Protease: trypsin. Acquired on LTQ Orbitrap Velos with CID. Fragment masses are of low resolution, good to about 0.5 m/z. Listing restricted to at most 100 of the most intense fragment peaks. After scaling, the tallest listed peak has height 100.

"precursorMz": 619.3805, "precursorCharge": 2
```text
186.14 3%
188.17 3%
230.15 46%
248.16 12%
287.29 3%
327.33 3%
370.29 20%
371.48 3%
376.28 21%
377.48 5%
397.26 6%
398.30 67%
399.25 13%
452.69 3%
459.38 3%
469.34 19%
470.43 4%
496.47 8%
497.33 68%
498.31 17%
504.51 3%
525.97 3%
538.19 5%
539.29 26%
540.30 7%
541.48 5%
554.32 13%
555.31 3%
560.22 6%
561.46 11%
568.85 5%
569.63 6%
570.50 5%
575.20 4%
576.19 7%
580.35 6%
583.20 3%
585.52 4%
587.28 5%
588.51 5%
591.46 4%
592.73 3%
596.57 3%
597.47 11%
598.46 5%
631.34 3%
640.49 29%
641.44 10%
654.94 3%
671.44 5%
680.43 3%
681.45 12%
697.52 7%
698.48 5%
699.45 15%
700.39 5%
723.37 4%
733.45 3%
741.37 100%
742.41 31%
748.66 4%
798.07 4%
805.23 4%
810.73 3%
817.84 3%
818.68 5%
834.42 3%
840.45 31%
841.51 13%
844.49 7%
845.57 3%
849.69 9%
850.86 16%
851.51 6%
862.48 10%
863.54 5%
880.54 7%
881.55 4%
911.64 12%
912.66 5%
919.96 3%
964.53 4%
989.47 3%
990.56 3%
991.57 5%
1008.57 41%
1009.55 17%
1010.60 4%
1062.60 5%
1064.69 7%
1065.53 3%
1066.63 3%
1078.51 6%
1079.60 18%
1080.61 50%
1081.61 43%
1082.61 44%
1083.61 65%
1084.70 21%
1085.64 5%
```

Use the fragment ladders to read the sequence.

From precursor m/z 619.3805 and charge 2+, the neutral mass comes to 1236.746 Da.

From a start of water plus a proton (19.018), the y ions read from the C-terminal end:
y1 376.28: +357.26 = K(+229.16)
y2 539.29: +163.01 = Y
y3 640.49: +101.20 = T
y4 741.37: +100.88 = T
y5 840.45: +99.08 = V
y6 911.64: +71.19 = A
From the last y ion to the intact peptide (MH+): 326.11 = P with the terminal +229.16

b ladder (N-terminus first), start = proton (1.007):
b1 327.33: +326.32 = P with the terminal +229.16
b2 398.30: +70.97 = A
b3 497.33: +99.03 = V
b5 699.45: +202.12 = a mass that would fit A + M, or C + V, or D + S, or T + T
b6 862.48: +163.03 = Y
Last b -> MH+ - H2O (whole peptide): 357.26 = K(+229.16)

The sequence assigned to this spectrum is [TMT6plex]-PAVTTYK[TMT6plex], and its computed mass is 1236.748 Da.

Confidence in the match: 0.99
Peak labels: 327.33 [b1], 370.29 [a2], 376.28 [y1], 377.48 [y1 isotope], 398.30 [b2], 399.25 [b2 isotope], 469.34 [a3], 497.33 [b3], 498.31 [b3 isotope], 539.29 [y2], 540.30 [y2 isotope], 580.35 [b4-H2O], 640.49 [y3], 641.44 [y3 isotope], 671.44 [a5], 681.45 [b5-H2O], 699.45 [b5], 700.39 [b5 isotope], 741.37 [y4], 742.41 [y4 isotope], 840.45 [y5], 841.51 [y5 isotope], 844.49 [b6-H2O], 845.57 [b6-H2O isotope], 862.48 [b6], 863.54 [b6 isotope], 911.64 [y6], 912.66 [y6 isotope]